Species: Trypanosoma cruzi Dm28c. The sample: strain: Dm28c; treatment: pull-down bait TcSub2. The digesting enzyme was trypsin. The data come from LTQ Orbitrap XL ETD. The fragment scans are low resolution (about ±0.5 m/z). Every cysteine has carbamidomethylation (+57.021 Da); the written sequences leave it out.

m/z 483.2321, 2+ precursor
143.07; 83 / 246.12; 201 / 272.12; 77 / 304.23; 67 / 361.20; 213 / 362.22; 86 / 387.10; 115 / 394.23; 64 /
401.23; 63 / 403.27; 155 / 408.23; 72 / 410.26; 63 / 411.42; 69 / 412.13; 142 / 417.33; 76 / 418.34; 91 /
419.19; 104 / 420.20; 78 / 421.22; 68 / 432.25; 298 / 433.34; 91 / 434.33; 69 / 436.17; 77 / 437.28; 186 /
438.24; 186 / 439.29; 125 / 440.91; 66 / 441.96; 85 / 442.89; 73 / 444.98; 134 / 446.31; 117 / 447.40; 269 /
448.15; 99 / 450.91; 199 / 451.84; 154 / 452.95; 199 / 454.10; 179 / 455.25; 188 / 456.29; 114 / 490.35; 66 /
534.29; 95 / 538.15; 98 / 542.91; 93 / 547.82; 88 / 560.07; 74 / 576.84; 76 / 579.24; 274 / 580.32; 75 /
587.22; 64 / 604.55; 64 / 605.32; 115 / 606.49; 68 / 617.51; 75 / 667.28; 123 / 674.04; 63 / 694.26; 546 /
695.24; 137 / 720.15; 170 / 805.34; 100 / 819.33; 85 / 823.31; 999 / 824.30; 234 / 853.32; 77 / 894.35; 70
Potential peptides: {"AAEDFADVK": "very strong, 99%"}
Formula: C42H64N10O16; Theoretical neutral mass: 964.4502 Da; Explained intensity: 48%; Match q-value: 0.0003; Organism: Trypanosoma cruzi; Residues whose order the peaks leave open: none
Fragment matches:
143.07; 83 = b2 / 246.12; 201 = y2 / 272.12; 77 = b3 / 304.23; 67 = unassigned / 361.20; 213 = y3 / 362.22; 86 = unassigned / 387.10; 115 = b4 / 394.23; 64 = unassigned /
401.23; 63 = unassigned / 403.27; 155 = unassigned / 408.23; 72 = unassigned / 410.26; 63 = unassigned / 411.42; 69 = unassigned / 412.13; 142 = y7^2 / 417.33; 76 = unassigned / 418.34; 91 = unassigned /
419.19; 104 = unassigned / 420.20; 78 = unassigned / 421.22; 68 = unassigned / 432.25; 298 = y4 / 433.34; 91 = y4 iso1 / 434.33; 69 = unassigned / 436.17; 77 = unassigned / 437.28; 186 = unassigned /
438.24; 186 = unassigned / 439.29; 125 = unassigned / 440.91; 66 = unassigned / 441.96; 85 = unassigned / 442.89; 73 = unassigned / 444.98; 134 = unassigned / 446.31; 117 = unassigned / 447.40; 269 = unassigned /
448.15; 99 = unassigned / 450.91; 199 = unassigned / 451.84; 154 = unassigned / 452.95; 199 = unassigned / 454.10; 179 = unassigned / 455.25; 188 = unassigned / 456.29; 114 = unassigned / 490.35; 66 = unassigned /
534.29; 95 = b5 / 538.15; 98 = unassigned / 542.91; 93 = unassigned / 547.82; 88 = unassigned / 560.07; 74 = unassigned / 576.84; 76 = unassigned / 579.24; 274 = y5 / 580.32; 75 = y5 iso1 /
587.22; 64 = b6-H2O / 604.55; 64 = unassigned / 605.32; 115 = b6 / 606.49; 68 = unassigned / 617.51; 75 = unassigned / 667.28; 123 = unassigned / 674.04; 63 = unassigned / 694.26; 546 = y6 /
695.24; 137 = y6 iso1 / 720.15; 170 = b7 / 805.34; 100 = y7-H2O / 819.33; 85 = b8 / 823.31; 999 = y7 / 824.30; 234 = y7 iso1 / 853.32; 77 = unassigned / 894.35; 70 = y8